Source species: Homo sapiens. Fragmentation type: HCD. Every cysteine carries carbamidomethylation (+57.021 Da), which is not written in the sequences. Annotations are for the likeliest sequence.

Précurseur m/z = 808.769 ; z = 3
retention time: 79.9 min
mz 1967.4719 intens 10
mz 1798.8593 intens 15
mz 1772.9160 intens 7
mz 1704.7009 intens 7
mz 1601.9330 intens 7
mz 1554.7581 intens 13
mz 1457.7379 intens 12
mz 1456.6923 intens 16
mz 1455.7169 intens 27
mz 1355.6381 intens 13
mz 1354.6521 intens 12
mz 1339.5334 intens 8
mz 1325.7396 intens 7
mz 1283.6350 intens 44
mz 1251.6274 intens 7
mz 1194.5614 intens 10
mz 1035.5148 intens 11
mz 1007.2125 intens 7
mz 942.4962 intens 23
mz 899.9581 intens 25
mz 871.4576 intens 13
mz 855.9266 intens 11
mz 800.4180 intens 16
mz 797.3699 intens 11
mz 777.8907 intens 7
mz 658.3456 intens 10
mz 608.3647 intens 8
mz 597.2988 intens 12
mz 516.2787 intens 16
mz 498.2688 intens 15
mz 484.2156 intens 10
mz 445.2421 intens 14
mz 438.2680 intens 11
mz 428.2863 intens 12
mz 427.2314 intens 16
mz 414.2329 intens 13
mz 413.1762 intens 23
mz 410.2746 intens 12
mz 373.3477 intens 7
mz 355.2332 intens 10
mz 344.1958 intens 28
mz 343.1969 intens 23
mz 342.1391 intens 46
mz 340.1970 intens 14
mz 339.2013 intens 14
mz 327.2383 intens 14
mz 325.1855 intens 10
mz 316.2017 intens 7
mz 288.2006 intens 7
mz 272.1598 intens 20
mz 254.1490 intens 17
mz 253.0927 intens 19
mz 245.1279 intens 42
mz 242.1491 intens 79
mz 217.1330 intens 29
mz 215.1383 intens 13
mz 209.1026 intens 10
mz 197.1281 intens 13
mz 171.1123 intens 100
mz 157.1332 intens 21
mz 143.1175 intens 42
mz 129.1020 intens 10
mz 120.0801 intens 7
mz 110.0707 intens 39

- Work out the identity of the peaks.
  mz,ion
342.1391,y3 +HDA
413.1762,y4 +A
484.2156,y5 +A
597.2988,y6 +L
797.3699,y8 +EA
1283.6350,y12
1455.7169,y14 +TA
777.8907,y15^2+ +V
899.9581,y17^2+ +PF
171.1123,b2 +VA
242.1491,b3 +A
355.2332,b4 +L
438.2680,b5-H2O
143.1175,a2
327.2383,a4
197.1281,internal LT-H2O
209.1026,internal AH
215.1383,internal LT
217.1330,internal PF-CO
245.1279,internal PF
253.0927,internal HD
254.1490,internal LTG-H2O
272.1598,internal LTG
340.1970,internal PNK
343.1969,internal ALTG
344.1958,internal PFV
445.2421,internal PFVT
516.2787,internal PFVTA
110.0707,immonium H
120.0801,immonium F

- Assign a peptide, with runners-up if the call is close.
  VAALTGLPFVTAPNKFEALAAHDA
ID confidence: 99%
Could also be: -